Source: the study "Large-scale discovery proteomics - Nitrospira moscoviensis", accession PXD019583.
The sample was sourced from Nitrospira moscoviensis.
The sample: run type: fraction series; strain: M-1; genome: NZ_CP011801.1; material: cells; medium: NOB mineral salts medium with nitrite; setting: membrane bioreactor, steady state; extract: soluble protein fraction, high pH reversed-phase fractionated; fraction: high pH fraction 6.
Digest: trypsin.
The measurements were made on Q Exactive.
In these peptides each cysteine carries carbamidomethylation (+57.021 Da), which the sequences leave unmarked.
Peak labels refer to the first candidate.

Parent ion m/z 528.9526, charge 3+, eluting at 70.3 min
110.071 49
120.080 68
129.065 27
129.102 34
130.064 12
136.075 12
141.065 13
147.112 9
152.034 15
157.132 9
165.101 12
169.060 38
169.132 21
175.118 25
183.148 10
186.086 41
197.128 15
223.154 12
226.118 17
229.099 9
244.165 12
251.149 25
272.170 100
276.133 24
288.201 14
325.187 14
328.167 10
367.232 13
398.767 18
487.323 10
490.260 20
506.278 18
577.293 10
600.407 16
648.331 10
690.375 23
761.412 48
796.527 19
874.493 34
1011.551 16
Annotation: 288.20 -> y(2) +RI; 490.26 -> y(4) +SD; 690.38 -> y(6) +SL; 761.41 -> y(7) +A; 874.49 -> y(8) +L; 1011.55 -> y(9) +H; 506.28 -> y(9) 2+; 186.09 -> b(2) +GQ; 169.06 -> b(2)-NH3; 223.15 -> LH-CO internal; 251.15 -> LH internal; 276.13 -> QF internal; 110.07 -> imm H; 120.08 -> imm F
Putative IDs:
1. GQFQLHLASLSDRI (99%)
Modified residues: none | Formula: C70H113N21O21 | Calculated mass: 1583.8420 Da | Matched intensity: 48% | Order taken from the database: G1-Q2, F3-L5, S9-L10, S11-D12, R13-I14